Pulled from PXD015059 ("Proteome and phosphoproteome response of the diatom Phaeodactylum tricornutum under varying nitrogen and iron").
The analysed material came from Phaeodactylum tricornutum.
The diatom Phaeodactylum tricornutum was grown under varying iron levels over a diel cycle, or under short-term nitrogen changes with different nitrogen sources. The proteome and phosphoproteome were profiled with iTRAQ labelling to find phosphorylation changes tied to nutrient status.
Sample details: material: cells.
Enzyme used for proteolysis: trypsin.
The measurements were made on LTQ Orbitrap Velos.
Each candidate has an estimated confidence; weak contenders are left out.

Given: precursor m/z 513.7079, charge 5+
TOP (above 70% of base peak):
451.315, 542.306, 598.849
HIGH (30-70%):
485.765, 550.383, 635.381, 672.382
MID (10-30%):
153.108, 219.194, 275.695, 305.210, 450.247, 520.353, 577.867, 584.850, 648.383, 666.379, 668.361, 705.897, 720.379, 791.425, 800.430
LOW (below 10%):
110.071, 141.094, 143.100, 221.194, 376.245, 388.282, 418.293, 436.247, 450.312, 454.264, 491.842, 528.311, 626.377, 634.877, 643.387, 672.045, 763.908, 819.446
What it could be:
  (+304.21)-ASELGHALLVDDGK(+304.21)VK(+304.21), firm, 99%
Molecular formula: C93[13C]21H194N29[15N]3O33; Calculated monoisotopic mass: 2563.5102 Da; Share of listed intensity explained: 77%; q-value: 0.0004
Identified fragments: [(451.32, "y1"), (550.38, "y2"), (275.70, "y2^2+"), (491.84, "y3^2+"), (520.35, "y4^2+"), (577.87, "y5^2+"), (635.38, "y6^2+"), (376.25, "b1"), (450.25, "b6^2+"), (485.77, "b7^2+"), (542.31, "b8^2+"), (598.85, "b9^2+"), (648.38, "b10^2+"), (705.90, "b11^2+"), (672.38, "b14^3+"), (626.38, "y6-H2O^2+"), (720.38, "int. DDGK(+304.21)"), (110.07, "imm(H)"), (305.21, "intact tag")]